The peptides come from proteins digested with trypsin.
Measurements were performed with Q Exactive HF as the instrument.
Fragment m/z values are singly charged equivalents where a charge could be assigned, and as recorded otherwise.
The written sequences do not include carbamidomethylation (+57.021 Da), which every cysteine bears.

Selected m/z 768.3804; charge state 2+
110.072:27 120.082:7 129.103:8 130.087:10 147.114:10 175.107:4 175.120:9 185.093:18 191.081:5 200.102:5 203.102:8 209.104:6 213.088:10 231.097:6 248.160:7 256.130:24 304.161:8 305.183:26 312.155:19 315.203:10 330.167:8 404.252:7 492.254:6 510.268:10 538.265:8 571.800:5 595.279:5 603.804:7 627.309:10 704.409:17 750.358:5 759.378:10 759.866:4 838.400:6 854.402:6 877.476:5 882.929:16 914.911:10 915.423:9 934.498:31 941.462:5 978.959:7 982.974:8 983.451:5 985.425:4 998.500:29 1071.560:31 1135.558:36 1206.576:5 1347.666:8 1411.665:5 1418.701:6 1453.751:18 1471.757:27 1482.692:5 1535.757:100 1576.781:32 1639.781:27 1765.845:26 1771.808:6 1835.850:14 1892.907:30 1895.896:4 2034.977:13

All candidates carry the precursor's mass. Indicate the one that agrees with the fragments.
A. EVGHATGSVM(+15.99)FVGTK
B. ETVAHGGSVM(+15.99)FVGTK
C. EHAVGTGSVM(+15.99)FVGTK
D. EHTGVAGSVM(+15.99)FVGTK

B - ETVAHGGSVM(+15.99)FVGTK.

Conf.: 0.99
Labelled peaks:
110.072,H immonium
120.082,F immonium
129.103,y_1-H2O
130.087,y_1-NH3
147.114,y_1
203.102,a_2
213.088,b_2-H2O
231.097,b_2
248.160,y_2
305.183,y_3
312.155,b_3-H2O
330.167,b_3
404.252,y_4
510.268,a_5
538.265,b_5
571.800,y_12-CH4SO++
595.279,b_6
603.804,y_12++
759.378,parent-H2O++
759.866,parent-NH3++
838.400,b_9
877.476,y_9-CH4SO
934.498,y_10-CH4SO
941.462,y_9
985.425,b_10
998.500,y_10
1071.560,y_11-CH4SO
1135.558,y_11
1206.576,y_12
1535.757,parent